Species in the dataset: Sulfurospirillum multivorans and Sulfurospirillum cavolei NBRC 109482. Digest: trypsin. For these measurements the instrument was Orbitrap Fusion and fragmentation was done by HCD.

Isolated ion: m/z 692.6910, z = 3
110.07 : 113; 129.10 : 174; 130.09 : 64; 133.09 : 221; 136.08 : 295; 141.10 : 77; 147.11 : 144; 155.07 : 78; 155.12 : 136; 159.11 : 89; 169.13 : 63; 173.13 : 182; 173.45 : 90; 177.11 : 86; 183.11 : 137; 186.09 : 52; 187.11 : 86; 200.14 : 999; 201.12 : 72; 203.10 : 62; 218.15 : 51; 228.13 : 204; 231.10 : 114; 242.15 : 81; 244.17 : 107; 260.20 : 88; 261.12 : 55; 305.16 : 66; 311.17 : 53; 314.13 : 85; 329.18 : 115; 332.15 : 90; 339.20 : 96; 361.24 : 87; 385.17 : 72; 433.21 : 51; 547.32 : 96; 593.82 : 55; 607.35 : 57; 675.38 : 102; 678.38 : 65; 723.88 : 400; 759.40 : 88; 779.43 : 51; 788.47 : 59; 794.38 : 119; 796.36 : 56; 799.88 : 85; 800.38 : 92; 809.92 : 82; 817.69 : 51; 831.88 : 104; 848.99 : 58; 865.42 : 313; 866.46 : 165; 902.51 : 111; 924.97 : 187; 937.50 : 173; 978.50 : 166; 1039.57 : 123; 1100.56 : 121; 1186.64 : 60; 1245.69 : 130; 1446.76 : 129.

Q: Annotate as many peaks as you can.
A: 200.14 = a2, 723.88 = y12^2+, 136.08 = Imm-Y, 228.13 = b2, 924.97 = y16^2+, 129.10 = y1-H2O, 147.11 = y1, 1446.76 = y12, 1039.57 = y9, 329.18 = b3, 231.10 = int(TE), 110.07 = Imm-H, 902.51 = y8, 547.32 = y4, 332.15 = int(TET), 759.40 = y13^2+, 260.20 = y2, 361.24 = y3, 314.13 = int(TET-H2O), 809.92 = y14^2+, 242.15 = int(GAI), 130.09 = y1-NH3, 203.10 = int(TE-CO), 1186.64 = y10, 788.47 = y7, 261.12 = int(PY), 593.82 = y10^2+, 311.17 = b3-H2O, 433.21 = int(TAPY)

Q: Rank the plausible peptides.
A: NITETAPYFHNGAIWTLK (almost certain, 99%)